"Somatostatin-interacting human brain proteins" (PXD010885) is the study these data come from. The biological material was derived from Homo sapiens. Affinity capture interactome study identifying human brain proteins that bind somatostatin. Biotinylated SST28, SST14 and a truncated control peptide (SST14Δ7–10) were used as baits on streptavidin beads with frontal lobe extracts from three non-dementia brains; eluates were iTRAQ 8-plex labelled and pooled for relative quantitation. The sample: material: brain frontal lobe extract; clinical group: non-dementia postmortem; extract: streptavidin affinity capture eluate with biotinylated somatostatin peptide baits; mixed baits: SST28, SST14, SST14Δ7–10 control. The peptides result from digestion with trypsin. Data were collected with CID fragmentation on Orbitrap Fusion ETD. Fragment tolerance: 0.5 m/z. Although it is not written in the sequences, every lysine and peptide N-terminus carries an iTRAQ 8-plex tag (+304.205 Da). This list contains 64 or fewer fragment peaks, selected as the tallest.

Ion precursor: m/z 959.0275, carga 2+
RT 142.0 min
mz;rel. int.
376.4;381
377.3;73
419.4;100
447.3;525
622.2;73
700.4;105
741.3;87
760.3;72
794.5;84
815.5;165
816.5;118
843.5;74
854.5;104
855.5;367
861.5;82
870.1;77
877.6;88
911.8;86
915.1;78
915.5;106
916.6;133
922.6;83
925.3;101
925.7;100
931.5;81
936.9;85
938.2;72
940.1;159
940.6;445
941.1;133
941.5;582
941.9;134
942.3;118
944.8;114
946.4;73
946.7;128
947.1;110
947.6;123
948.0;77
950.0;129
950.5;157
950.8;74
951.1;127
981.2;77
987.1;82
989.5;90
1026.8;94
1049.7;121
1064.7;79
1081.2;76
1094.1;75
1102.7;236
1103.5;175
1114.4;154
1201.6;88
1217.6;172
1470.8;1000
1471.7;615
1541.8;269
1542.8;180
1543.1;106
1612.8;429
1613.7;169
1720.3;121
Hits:
* AAPGVDLTQLLNNMR 0.65
Neutral mass: 1916.040 Da
Peak labels:
760.3: y6
989.5: y8
1102.7: y9
1217.6: y10
1470.8: y13
1541.8: y14
376.4: b1
447.3: b2
700.4: b5
815.5: b6
419.4: a2
950.0: parent-H2O++
377.3: b1 isotope
1103.5: y9 isotope
1471.7: y13 isotope
1542.8: y14 isotope